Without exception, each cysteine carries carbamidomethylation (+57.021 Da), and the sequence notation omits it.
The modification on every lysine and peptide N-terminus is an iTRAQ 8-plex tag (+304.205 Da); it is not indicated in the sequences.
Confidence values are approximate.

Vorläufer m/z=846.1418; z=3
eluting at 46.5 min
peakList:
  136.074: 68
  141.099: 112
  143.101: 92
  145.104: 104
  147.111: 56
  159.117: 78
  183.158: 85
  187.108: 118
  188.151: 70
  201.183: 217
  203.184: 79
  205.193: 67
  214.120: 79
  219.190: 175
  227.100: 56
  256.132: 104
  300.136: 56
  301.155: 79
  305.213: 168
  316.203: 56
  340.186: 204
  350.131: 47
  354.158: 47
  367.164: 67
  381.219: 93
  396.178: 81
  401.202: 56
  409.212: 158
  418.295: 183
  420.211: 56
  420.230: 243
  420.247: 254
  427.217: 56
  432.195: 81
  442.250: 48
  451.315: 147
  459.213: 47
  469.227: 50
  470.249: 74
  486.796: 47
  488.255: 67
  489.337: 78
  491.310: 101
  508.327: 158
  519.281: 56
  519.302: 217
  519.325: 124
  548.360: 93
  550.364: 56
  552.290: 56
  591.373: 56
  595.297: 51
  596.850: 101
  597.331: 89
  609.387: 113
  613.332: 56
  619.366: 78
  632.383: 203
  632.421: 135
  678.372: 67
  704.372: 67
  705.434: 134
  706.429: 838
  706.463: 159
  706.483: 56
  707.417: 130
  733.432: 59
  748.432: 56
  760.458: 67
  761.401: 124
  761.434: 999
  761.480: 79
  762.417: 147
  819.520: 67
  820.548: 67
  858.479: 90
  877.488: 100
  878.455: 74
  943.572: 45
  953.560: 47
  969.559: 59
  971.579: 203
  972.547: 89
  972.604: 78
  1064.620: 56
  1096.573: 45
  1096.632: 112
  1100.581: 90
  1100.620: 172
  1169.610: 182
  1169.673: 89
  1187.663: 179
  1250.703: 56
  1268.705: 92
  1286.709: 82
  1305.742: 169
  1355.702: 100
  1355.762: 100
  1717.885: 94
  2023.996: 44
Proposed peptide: DVIEPLESVSVNMIPTGK
Estimated confidence: 99%
Lower-ranked matches: none
Modified residues: only the fixed ones
Chemical formula: C98[13C]14H190N26[15N]2O35S
Monoisotopic mass: 2535.4079 Da
Precursor mass error: -1.7 ppm
Explained intensity: 42%
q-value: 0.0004
From protein: PsbP C-terminal domain-containing protein (Ahy_A04g017221, A0A445DAB3)
Species: Arachis hypogaea
Observed mass: 2535.404 Da
Peak identities:
  305.213 intact tag
  340.186 IEP internal
  420.247 b1
  427.217 PLES internal
  451.315 y1
  469.227 EPLE internal
  491.310 a2
  519.302 b2
  591.373 y3-H2O
  609.387 y3
  632.383 b3
  706.429 y4
  733.432 a4
  761.434 b4
  819.520 y5
  858.479 b5
  943.572 a6
  953.560 b6-H2O
  971.579 b6
  1064.620 y7
  1100.620 b7
  1187.663 b8
  1250.703 y9
  1268.705 b9-H2O
  1286.709 b9
  1355.762 b10-H2O
  1717.885 b13

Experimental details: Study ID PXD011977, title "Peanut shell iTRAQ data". Sample: Arachis hypogaea. Digested with trypsin. Tandem mass spectra were obtained on TripleTOF 5600.